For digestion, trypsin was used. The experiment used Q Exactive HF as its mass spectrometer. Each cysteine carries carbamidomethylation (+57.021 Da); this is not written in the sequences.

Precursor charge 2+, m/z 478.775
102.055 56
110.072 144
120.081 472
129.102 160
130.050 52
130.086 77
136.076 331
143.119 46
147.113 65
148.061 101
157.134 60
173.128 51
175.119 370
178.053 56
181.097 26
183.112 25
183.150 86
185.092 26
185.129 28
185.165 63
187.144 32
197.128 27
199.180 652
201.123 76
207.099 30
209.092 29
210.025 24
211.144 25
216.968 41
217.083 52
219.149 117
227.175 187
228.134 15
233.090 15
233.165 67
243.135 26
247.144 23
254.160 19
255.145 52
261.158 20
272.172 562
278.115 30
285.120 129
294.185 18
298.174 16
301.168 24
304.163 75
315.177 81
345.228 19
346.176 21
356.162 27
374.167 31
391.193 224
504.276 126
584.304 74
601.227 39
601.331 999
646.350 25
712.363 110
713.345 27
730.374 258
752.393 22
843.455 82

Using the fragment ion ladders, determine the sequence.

With m/z 478.775 and charge 2+, the precursor has a neutral mass of 955.535 Da.

The y series is read from the C-terminus and starts from water plus a proton (19.018):
y1 175.119: +156.101 = R
y2 304.163: +129.044 = E
y3 391.193: +87.030 = S
y4 504.276: +113.083 = L/I
y5 601.331: +97.055 = P
y6 730.374: +129.043 = E
y7 843.455: +113.081 = L/I
Remainder from the last y ion to MH+: 113.09 = L/I

The matched peptide is LLEPLSER, calculated mass 955.534 Da. The ladders do not distinguish L from I.

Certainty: confident
Peaks accounted for: 175.119 y1 | 304.163 y2 | 391.193 y3 | 504.276 y4 | 601.331 y5 | 301.168 y5²⁺ | 730.374 y6 | 843.455 y7 | 227.175 b2 | 374.167 y3-NH3 | 584.304 y5-NH3 | 712.363 y6-H2O | 713.345 y6-NH3 | 199.180 a2 | 173.128 int LS-CO | 183.112 int LS-H2O | 183.150 int PL-CO | 201.123 int LS | 211.144 int PL | 217.083 int SE | 243.135 int LE | 298.174 int PLS | 102.055 E immonium